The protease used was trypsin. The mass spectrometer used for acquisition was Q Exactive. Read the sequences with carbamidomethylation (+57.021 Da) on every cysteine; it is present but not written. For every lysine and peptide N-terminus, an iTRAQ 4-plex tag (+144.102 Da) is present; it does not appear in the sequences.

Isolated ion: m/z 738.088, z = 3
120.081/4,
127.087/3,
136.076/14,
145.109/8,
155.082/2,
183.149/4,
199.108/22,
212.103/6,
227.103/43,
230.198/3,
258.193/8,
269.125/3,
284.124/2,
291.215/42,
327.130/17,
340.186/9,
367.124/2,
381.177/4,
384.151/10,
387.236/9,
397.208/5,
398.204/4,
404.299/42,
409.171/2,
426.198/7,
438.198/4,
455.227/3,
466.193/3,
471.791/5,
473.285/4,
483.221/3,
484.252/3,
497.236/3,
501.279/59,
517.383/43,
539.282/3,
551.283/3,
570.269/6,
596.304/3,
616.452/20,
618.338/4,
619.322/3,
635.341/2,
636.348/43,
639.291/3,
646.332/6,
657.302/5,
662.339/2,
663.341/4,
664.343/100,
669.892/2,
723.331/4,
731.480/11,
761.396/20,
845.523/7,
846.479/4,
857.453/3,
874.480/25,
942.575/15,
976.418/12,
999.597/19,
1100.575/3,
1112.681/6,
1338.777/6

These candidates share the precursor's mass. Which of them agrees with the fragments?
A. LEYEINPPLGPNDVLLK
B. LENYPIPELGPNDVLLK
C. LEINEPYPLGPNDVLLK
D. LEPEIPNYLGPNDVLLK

B

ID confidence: firm
Matched peaks: 127.087 (int GP-CO) | 136.076 (imm(Y)) | 145.109 (cleaved tag) | 155.082 (int GP) | 199.108 (int PE-CO) | 212.103 (int PN) | 227.103 (int PE) | 230.198 (a1) | 258.193 (b1) | 269.125 (int GPN) | 291.215 (y1) | 327.130 (int PND) | 340.186 (int IPE) | 384.151 (int GPND) | 387.236 (b2) | 397.208 (int PELG) | 404.299 (y2) | 426.198 (int PNDV) | 471.791 (y7++) | 473.285 (a3) | 484.252 (b3-NH3) | 501.279 (b3) | 517.383 (y3) | 539.282 (int PNDVL) | 616.452 (y4) | 636.348 (a4) | 646.332 (b4-H2O) | 664.343 (b4) | 669.892 (y11++) | 731.480 (y5) | 761.396 (b5) | 845.523 (y6) | 846.479 (a6) | 857.453 (b6-NH3) | 874.480 (b6) | 942.575 (y7) | 999.597 (y8) | 1100.575 (b8) | 1112.681 (y9) | 1338.777 (y11)